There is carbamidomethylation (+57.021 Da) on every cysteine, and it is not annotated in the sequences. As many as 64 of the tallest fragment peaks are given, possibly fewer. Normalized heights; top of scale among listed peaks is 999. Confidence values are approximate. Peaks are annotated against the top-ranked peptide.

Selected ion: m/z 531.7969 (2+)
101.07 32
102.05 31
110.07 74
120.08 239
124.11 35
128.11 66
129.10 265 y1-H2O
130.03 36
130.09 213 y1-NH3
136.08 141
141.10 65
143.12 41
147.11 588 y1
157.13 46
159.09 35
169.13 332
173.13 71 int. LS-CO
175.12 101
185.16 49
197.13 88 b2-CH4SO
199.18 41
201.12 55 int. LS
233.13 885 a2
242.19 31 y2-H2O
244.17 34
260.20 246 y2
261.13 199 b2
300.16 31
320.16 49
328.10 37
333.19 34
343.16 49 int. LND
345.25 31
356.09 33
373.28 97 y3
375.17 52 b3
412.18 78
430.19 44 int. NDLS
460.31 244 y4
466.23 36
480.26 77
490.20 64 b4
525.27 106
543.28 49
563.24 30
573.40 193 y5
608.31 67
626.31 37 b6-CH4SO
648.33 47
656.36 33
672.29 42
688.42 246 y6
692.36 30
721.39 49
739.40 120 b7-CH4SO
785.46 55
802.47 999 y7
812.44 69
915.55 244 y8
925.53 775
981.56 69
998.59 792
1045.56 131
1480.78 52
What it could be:
1) M[+15.9949]LNDLSLIK (99%)
Modifications: oxidation on M1; Theoretical neutral mass: 1061.5791 Da

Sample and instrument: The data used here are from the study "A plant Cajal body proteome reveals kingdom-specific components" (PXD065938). Material from Nicotiana benthamiana was analysed. Sample conditions: material: leaf nuclear fractions and isolated Cajal bodies; extract: fluorescence-activated sorted nuclei and particles, crosslink reversed; method: label-free, Orbitrap Exploris 480, top20 HCD; pooled peak list. Protease: trypsin. Processing: isotope clusters collapsed and converted to charge 1; other peaks left as measured.